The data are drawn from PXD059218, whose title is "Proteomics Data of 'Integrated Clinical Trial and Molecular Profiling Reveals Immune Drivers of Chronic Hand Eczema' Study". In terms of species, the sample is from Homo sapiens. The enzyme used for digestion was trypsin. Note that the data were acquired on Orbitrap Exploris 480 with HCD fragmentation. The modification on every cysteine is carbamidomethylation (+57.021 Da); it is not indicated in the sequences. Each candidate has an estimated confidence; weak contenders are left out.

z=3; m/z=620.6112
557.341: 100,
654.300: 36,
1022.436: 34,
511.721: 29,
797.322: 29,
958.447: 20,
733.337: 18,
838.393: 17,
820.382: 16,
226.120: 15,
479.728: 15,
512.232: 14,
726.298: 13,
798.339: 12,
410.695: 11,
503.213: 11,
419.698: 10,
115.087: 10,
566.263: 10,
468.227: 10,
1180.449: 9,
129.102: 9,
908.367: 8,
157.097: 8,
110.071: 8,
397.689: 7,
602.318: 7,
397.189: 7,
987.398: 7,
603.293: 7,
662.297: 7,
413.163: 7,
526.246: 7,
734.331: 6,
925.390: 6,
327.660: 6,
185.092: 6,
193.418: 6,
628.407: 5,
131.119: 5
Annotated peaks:
| m/z | ion |
|---|---|
| 566.263 | y5 |
| 726.298 | y6 +C |
| 797.322 | y7 +A |
| 925.390 | y8 +Q |
| 1022.436 | y9 +P |
| 511.721 | y9++ |
| 526.246 | b4 |
| 654.300 | b5 +Q |
| 327.660 | b5++ |
| 838.393 | b7 +PS |
| 419.698 | b7++ |
| 468.227 | b8++ +P |
| 129.102 | y1-H2O |
| 662.297 | y6-CH4SO |
| 908.367 | y8-NH3 |
| 958.447 | y9-CH4SO |
| 479.728 | y9-CH4SO++ |
| 503.213 | y9-NH3++ |
| 733.337 | b6-H2O |
| 734.331 | b6-NH3 |
| 820.382 | b7-H2O |
| 410.695 | b7-H2O++ |
| 157.097 | int. PS-CO |
| 185.092 | int. PS |
| 226.120 | int. QP |
| 413.163 | int. QHM(+15.99) |
| 110.071 | Imm-H |
Top candidate: IQHM(+15.99)QPSPQACNSAM(+15.99)K
Probability: 90%
Chemical formula: C74H122N24O26S3 | Monoisotopic mass: 1858.8124 Da | Precursor mass error: -0.4 ppm | Matched intensity: 65% | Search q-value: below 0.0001 | Protein match: Ribonuclease 7 (RNASE7, Q9H1E1) | Protein's organism: Homo sapiens | Measured neutral mass: 1858.812 Da | Residues the ladder does not order: I1-M4, P6-S7, N12-K16